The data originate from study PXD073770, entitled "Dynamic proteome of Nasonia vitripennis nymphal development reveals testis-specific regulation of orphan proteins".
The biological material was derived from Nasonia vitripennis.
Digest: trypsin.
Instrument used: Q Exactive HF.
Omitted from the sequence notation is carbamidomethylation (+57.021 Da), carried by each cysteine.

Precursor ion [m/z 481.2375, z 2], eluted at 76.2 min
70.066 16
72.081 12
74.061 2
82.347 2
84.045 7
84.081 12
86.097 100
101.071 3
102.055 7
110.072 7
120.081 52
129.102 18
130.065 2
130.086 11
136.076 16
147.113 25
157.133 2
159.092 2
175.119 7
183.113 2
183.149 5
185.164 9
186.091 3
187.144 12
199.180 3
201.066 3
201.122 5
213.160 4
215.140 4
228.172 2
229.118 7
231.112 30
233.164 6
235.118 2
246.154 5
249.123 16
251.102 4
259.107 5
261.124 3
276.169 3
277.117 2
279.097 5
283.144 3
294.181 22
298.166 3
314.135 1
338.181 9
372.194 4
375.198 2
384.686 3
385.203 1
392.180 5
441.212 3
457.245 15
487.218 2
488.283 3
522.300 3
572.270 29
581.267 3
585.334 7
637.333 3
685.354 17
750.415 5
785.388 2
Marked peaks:
y1 +K	147.113
y2 +F	294.181
y3 +Y	457.245
y4 +D	572.270
y5 +L	685.354
b2 +EF	277.117
y1-H2O	129.102
y1-NH3	130.086
y2-H2O	276.169
b2-H2O	259.107
b3-H2O	372.194
b4-H2O	487.218
a1	102.055
a2	249.123
int LD-CO	201.122
int LD	229.118
int DY-CO	251.102
int DY	279.097
int LDY	392.180
imm(E-H2O)	84.045
imm(K-NH3)	84.081
imm(L/I)	86.097
imm(F)	120.081
imm(Y)	136.076
Peptide candidates:
* EFLDYFK: 99%
Modifications: none
Elemental formula: C48H64N8O13
Calculated mass: 960.4593 Da
Bonds covered: 5 of 6
Organism: Nasonia vitripennis
Observed mass: 960.460 Da
Order taken from the database: E1-F2